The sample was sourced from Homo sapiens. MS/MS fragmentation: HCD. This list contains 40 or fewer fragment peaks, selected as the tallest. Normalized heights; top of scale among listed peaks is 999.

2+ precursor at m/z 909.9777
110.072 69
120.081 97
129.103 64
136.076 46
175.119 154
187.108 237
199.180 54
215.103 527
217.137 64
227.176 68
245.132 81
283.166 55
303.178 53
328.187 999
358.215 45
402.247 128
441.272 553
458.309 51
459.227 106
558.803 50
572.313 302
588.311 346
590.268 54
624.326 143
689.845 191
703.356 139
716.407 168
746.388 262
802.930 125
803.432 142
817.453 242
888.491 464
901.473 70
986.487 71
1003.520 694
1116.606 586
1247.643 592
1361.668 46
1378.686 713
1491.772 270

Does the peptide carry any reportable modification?
None.

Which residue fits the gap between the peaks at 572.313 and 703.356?
The gap is 131.043, which matches methionine (M), residue mass 131.040.

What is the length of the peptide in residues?
16 residues.

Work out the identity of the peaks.
175.119 (y1+), 187.108 (a2+), 199.180 (internal II-CO), 215.103 (b2+), 217.137 (internal IM-CO), 227.176 (internal II), 245.132 (internal IM), 303.178 (y2+), 328.187 (b3+), 358.215 (internal IIM), 402.247 (y3+), 441.272 (b4+), 558.803 (y10++), 572.313 (b5+), 588.311 (y5+), 624.326 (y11++), 689.845 (y12++), 703.356 (b6+), 716.407 (y6+), 746.388 (y13++), 802.930 (y14++), 803.432 (y14++ M+1), 817.453 (y7+), 888.491 (y8+), 901.473 (parent-NH3++), 986.487 (y9-NH3+), 1003.520 (y9+), 1116.606 (y10+), 1247.643 (y11+), 1361.668 (y12-NH3+), 1378.686 (y12+), 1491.772 (y13+)

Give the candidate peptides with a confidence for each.
DVIIMMLDATKGEVQR (prob. 99%)